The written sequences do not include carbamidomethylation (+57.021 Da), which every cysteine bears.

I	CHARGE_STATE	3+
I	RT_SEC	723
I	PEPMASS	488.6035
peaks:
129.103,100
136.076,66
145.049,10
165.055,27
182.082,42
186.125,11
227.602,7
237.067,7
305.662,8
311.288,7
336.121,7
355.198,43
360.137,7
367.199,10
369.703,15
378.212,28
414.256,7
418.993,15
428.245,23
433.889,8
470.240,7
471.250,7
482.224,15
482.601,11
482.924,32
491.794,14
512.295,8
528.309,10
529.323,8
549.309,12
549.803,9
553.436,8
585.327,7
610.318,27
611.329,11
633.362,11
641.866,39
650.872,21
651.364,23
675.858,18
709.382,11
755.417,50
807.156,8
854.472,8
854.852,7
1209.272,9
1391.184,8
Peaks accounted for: 182.08 y1+ +Y | 367.20 y3+ +GK | 482.22 y4+ +D | 610.32 y5+ +K | 305.66 y5++ | 709.38 y6+ +V | 355.20 y6++ | 675.86 y11++ | 512.30 b4+ | 755.42 b6+ +KD | 378.21 b6++ | 854.47 b7+ +V | 491.79 b8++ +K | 549.31 b9++ +D | 641.87 b11++ +GK | 369.70 b6-NH3++ | 633.36 b11-NH3++ | 482.60 p-H2O+++ | 482.92 p-NH3+++ | 186.13 GK internal | 136.08 Y immonium
Proposed peptide: LNRQKDVKDGKY (secure, 99%)
PTMs: none
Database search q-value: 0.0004
Protein match: Small ribosomal subunit protein uS13 (RPS18, P62269)
Neutral mass: 1462.789 Da
Order taken from the database: N2-Q4, K5-D6, G10-K11

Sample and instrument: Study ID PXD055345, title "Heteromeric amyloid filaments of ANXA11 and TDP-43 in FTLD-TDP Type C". The sample originates from Homo sapiens. Sample details: material: prefrontal cortex, sarkosyl-insoluble filament extract; clinical group: FTLD-TDP type C; extract: sarkosyl-insoluble, chymotrypsin digest; fraction: 5. Protein digestion was performed with chymotrypsin. Mass spectrometer Q Exactive Plus, fragmentation HCD.